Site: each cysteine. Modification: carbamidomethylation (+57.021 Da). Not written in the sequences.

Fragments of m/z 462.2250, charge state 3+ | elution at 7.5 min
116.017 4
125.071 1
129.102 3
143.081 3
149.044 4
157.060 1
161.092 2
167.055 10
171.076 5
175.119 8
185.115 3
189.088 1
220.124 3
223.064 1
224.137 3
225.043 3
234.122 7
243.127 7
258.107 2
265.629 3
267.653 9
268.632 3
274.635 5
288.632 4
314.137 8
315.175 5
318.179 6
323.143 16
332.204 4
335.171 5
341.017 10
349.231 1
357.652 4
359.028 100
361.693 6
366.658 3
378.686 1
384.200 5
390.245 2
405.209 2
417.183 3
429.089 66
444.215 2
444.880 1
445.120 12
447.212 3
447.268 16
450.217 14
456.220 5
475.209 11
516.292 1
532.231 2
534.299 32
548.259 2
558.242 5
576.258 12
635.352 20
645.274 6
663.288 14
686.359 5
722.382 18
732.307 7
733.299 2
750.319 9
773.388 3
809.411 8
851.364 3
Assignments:
  175.12 y1 +R
  390.25 y3 +SK
  447.27 y4 +G
  224.14 y4 2+
  534.30 y5 +S
  267.65 y5 2+
  635.35 y6 +T
  318.18 y6 2+
  722.38 y7 +S
  361.69 y7 2+
  809.41 y8 +S
  405.21 y8 2+
  315.18 b3 +RAS
  475.21 b4 +C
  576.26 b5 +T
  288.63 b5 2+
  663.29 b6 +S
  750.32 b7 +S
  851.36 b8 +T
  516.29 y5-H2O
  558.24 b5-H2O
  645.27 b6-H2O
  323.14 b6-H2O 2+
  732.31 b7-H2O
  733.30 b7-NH3
  366.66 b7-H2O 2+
  417.18 b8-H2O 2+
  447.21 a4
  548.26 a5
  456.22 precursor-H2O 3+
  161.09 internal TS-CO
  171.08 internal TS-H2O
  189.09 internal TS
Interpretation: RASCTSSTSGSKR [high]
PTMs: only the fixed ones | Molecular formula: C51H93N21O22S | Monoisotopic mass: 1383.6525 Da | Precursor error: +0.5 ppm | Bond coverage: 9 of 12 | Organism: Homo sapiens | Measured neutral mass: 1383.653 Da

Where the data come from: The sample analysed here came from Homo sapiens. Conditions of this sample: strain: HEK293T; medium: DMEM with 10% fetal calf serum and 2 mM glutamine; method: Q Exactive, HCD, label-free. Digest: trypsin. Dissociation method: HCD.